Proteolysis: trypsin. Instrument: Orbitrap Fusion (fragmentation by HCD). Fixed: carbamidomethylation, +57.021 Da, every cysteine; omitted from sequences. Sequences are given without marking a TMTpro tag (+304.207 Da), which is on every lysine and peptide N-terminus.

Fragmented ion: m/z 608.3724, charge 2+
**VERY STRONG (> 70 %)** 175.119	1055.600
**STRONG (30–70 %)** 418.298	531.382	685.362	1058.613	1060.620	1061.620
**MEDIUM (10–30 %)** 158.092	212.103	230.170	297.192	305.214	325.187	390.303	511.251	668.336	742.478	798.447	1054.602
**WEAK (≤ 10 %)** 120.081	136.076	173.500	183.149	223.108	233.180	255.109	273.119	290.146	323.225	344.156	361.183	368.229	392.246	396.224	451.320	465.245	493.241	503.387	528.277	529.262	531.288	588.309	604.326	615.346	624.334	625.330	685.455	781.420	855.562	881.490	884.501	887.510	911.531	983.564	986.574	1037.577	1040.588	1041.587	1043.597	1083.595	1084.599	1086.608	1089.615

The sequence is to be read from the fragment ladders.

Precursor (2+) at m/z 608.3724: neutral mass 1214.730 Da.

We read the y series from the C-terminus, starting from water plus a proton (19.018):
y1 175.119: +156.101 = R
y2 290.146: +115.027 = D
y3 361.183: +71.037 = A
y5 531.288: +170.105 = tentatively A + V, or G + L/I, order unknown
y6 588.309: +57.021 = G
y7 685.362: +97.053 = P
y8 798.447: +113.085 = L/I
Beyond the last y ion, up to the whole peptide (MH+): 417.29 = L/I with the terminal +304.21

b ladder, read from the N-terminal end, beginning with a proton (1.007):
b1 418.298: +417.291 = L/I with the terminal +304.21
b2 531.382: +113.084 = L/I
b4 685.455: +154.073 = tentatively G + P, order unknown
b5 742.478: +57.023 = G
b6 855.562: +113.084 = L/I
Between the last b ion and the whole peptide (MH+ - H2O): 342.16 = tentatively R + W, order unknown

IIPGGIADR, calculated mass 1214.731 Da, is the peptide that was matched. Note that the steps do not separate L from I.

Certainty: confident, 99%
Fragment annotation: 175.119 [y1]; 290.146 [y2]; 361.183 [y3]; 531.288 [y5]; 588.309 [y6]; 685.362 [y7]; 798.447 [y8]; 418.298 [b1]; 531.382 [b2]; 685.455 [b4]; 742.478 [b5]; 855.562 [b6]; 158.092 [y1-NH3]; 273.119 [y2-NH3]; 344.156 [y3-NH3]; 668.336 [y7-NH3]; 781.420 [y8-NH3]; 390.303 [a1]; 503.387 [a2]; 212.103 [internal PGG]; 325.187 [internal IPGG]; 396.224 [internal PGGIA]; 511.251 [internal PGGIAD]; 305.214 [whole tag]